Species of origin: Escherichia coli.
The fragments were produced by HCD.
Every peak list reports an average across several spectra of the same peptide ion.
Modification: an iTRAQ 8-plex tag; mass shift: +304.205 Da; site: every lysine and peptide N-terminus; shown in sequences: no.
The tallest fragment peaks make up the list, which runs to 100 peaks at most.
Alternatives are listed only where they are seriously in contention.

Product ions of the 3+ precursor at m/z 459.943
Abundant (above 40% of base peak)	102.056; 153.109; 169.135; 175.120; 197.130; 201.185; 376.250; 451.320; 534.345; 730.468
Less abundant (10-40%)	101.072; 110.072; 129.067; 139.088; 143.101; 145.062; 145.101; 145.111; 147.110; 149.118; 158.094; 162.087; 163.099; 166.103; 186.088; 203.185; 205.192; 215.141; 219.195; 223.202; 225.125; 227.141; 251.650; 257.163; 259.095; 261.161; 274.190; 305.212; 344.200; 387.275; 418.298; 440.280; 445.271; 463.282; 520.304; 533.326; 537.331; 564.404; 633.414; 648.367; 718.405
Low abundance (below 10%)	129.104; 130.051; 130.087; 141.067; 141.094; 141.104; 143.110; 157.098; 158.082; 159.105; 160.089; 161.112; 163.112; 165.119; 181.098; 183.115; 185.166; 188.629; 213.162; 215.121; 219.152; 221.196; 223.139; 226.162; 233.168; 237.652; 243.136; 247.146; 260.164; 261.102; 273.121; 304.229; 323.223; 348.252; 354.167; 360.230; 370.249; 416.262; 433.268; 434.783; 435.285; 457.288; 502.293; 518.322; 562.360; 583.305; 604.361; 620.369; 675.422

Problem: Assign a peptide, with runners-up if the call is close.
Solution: ASGQPVFLVR (secure, 99%)

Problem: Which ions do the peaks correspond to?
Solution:
y1	175.120
y2	274.190
y3	387.275
y4	534.345
y5	633.414
y6	730.468
b1	376.250
b2	463.282
b3	520.304
b4	648.367
y1-NH3	158.094
y2-NH3	257.163
y3-NH3	370.249
b2-H2O	445.271
b3-H2O	502.293
a4	620.369
int. SGQ	273.121
int. PVF	344.200
int. VFL	360.230
int. PVFL	457.288
Q immonium	101.072
tag ion	305.212

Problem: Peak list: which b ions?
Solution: b1, b2, b3 and b4.

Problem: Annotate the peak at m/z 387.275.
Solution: m/z 387.275 corresponds to y3, i.e. the last 3 residues (LVR), charge 1+.